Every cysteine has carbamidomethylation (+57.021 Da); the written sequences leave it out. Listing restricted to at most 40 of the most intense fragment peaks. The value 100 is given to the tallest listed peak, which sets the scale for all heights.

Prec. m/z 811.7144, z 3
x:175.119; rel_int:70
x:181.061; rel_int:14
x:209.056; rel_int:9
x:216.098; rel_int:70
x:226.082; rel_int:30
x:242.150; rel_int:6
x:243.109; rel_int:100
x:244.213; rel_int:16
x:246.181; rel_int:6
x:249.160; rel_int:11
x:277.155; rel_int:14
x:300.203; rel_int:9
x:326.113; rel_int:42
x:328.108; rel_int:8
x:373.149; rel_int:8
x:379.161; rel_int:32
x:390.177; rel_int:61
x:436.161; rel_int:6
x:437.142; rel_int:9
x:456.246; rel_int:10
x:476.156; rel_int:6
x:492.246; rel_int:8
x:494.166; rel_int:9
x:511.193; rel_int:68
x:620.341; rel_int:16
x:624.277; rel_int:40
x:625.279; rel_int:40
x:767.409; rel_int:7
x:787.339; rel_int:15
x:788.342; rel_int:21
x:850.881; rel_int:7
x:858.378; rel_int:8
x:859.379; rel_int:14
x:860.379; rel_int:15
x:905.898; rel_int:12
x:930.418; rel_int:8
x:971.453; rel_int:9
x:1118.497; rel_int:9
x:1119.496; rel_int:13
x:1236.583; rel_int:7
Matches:
  SQYLIQN(deam)ADYTACHFPNYVK (prob. 0.80)
Measured neutral mass: 2432.121 Da
Ion assignments: 216.098 = b2; 246.181 = y2; 379.161 = b3; 492.246 = b4; 620.341 = y5; 767.409 = y6; 850.881 = y14++; 905.898 = y15-H2O++; 971.453 = y16++; 1236.583 = y10

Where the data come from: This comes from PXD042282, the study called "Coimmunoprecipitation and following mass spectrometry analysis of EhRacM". The sample was obtained from Entamoeba histolytica HM-1:IMSS. Experimental condition: strain: HM-1:IMSS; material: trophozoites; genotype: HA-EhRacM overexpression; treatment: DSP crosslinking; medium: BIS medium; extract: anti-HA co-immunoprecipitation eluate. Cleavage enzyme: trypsin. Spectra were acquired on Orbitrap Fusion Lumos.